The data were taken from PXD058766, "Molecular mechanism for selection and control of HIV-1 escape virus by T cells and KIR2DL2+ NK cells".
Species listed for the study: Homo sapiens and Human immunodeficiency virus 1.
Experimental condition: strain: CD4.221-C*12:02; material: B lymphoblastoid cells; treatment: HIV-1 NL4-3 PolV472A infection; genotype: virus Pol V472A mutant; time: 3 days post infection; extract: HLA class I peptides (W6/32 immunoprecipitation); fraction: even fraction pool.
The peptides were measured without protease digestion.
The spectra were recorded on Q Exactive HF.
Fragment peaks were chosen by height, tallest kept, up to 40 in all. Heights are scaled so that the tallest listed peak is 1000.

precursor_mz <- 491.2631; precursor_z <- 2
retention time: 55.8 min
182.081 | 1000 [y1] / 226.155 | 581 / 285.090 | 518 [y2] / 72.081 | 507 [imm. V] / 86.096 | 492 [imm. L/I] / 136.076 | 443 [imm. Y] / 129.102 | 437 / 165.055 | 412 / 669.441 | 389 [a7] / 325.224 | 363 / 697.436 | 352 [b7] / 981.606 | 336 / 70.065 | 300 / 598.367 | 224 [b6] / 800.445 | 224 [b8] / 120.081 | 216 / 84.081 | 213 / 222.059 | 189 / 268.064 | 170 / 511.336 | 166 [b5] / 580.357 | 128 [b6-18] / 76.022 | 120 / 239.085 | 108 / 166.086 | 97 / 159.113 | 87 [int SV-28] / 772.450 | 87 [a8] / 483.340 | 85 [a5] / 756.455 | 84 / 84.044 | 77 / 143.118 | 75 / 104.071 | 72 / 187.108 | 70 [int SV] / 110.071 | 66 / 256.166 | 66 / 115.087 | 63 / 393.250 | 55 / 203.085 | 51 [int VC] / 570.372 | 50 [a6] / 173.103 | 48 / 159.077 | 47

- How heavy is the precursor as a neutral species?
  Take the m/z, subtract 1.00728, multiply what remains by 2, and you get 980.512 Da.

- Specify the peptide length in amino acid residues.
  Peptide length = 9 residues.

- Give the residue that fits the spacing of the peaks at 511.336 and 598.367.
  The gap equals 87.031 and corresponds to serine (S), which has a residue mass of 87.032.

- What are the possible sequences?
  GARLISVCY 0.99

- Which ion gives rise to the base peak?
  m/z 182.081 is due to y1, that is, the last residue (Y), charge 1+.

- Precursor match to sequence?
  Theoretical m/z 491.2629; mass error +0.3 ppm.

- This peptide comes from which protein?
  Actin-related protein 2/3 complex subunit 1A (ARPC1A, Q92747, Homo sapiens), residues 116 to 124.